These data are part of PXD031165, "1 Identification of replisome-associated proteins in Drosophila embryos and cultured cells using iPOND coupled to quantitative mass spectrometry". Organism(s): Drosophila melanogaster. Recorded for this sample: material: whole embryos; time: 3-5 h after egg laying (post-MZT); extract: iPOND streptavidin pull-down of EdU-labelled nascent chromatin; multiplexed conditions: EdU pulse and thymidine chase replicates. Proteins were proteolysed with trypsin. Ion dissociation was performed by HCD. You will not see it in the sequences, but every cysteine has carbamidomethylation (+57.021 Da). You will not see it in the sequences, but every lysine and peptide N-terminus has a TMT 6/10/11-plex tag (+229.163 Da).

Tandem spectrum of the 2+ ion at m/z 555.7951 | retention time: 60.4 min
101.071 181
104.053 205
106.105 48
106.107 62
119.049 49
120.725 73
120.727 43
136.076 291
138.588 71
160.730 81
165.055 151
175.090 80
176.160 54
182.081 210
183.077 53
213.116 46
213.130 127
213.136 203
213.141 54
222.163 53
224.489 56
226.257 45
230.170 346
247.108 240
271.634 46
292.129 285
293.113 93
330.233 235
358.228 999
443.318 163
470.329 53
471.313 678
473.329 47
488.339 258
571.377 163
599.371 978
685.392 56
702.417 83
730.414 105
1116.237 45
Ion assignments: y1 +Y 182.08 | b1 +Q 358.23 | b2 +I 471.31 | b3 +Q 599.37 | b4 +M 730.41 | y2-H2O 292.13 | y2-NH3 293.11 | a1 330.23 | a2 443.32 | a3 571.38 | a4 702.42 | immonium Q 101.07 | immonium M 104.05 | immonium Y 136.08 | cleaved tag 230.17
Likeliest peptide: QIQMAQY (prob. 95%)
Modifications: only the fixed ones
Calculated monoisotopic mass: 1109.5742 Da
Mass error: +1.3 ppm
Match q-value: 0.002
Observed mass: 1109.576 Da